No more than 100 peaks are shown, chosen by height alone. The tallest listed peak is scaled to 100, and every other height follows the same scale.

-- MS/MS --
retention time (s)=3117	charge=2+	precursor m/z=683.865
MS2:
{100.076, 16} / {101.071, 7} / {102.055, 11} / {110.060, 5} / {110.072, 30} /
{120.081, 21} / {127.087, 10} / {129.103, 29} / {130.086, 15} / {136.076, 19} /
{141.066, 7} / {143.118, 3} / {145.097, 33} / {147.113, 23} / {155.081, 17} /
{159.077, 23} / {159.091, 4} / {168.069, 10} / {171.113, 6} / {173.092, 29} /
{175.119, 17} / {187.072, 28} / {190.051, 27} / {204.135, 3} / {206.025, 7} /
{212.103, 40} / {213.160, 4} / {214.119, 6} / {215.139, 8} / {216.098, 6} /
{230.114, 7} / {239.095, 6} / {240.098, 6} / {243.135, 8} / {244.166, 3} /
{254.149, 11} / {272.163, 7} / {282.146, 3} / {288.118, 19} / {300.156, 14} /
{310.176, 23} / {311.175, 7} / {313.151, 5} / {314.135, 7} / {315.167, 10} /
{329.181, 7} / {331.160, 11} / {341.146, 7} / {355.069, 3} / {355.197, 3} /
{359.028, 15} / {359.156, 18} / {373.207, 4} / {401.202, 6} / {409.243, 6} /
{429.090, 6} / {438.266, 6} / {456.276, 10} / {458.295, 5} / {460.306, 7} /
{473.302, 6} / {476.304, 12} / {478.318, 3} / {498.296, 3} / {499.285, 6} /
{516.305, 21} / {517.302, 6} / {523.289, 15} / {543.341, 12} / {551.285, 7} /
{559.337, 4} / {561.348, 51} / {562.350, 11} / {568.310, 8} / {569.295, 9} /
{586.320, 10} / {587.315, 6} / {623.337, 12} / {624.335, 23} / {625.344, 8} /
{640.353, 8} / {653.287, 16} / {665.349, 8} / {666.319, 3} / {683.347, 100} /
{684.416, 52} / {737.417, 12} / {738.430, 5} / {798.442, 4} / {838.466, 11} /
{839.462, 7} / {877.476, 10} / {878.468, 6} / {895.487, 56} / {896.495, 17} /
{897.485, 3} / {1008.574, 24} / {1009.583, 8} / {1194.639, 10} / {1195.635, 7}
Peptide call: ATGELGTLTNVYK, almost certain
Modified residues: none
Formula: C60H99N15O21
Monoisotopic mass: 1365.7140 Da
Cleavages seen: 11 of 12
Protein's organism: Homo sapiens
Annotated peaks: 102.055 = E immonium, 129.103 = y1-H2O, 130.086 = y1-NH3, 136.076 = Y immonium, 145.097 = a2, 147.113 = y1, 155.081 = b2-H2O, 173.092 = b2, 212.103 = b3-H2O, 230.114 = b3, 282.146 = internal-GEL-H2O, 288.118 = internal-TGE, 300.156 = internal-GEL, 310.176 = y2, 315.167 = internal-TNV, 329.181 = internal-LTN, 331.160 = a4, 341.146 = b4-H2O, 359.156 = b4, 373.207 = internal-GTLT, 401.202 = internal-TGEL, 409.243 = y3, 523.289 = y4, 624.335 = y5, 625.344 = y5 M+1, 737.417 = y6, 838.466 = y7, 839.462 = y7 M+1, 877.476 = y8-H2O, 878.468 = y8-NH3, 895.487 = y8, 896.495 = y8 M+1, 1008.574 = y9, 1009.583 = y9 M+1, 1194.639 = y11, 1195.635 = y11 M+1

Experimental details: The biological material was derived from Homo sapiens. Experimental condition: material: liver tissue; method: LC-MS/MS, Q Exactive HF. Fragmentation | HCD.